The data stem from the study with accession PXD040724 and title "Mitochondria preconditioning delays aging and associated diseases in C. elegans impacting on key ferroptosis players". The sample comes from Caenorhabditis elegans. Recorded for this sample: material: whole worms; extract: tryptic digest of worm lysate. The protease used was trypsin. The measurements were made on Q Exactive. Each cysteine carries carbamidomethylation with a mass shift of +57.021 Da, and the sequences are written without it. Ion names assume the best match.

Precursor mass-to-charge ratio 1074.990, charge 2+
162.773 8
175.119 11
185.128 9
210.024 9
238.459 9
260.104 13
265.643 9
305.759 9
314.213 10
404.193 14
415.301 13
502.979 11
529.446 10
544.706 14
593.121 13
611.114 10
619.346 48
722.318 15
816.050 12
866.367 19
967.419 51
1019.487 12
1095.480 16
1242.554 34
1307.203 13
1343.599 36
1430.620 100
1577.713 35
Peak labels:
m/z 175.119: y1
m/z 185.128: b2
m/z 260.104: int MQ
m/z 404.193: y4
m/z 722.318: y7
m/z 866.367: y9
m/z 967.419: y10
m/z 1095.480: y11
m/z 1242.554: y12
m/z 1343.599: y13
m/z 1430.620: y14
m/z 1577.713: y15
Ranked matches:
- IAMQQFSTFQTGSGNFGGDR - 0.99
PTMs: none
Elemental formula: C92H137N27O31S
Bonds covered: 11 of 19
Species: Caenorhabditis elegans
Precursor neutral mass: 2147.965 Da
Order not fixed by the main ion series: I1-A2, M3-Q5, G12-S13, G14-F16, G17-D19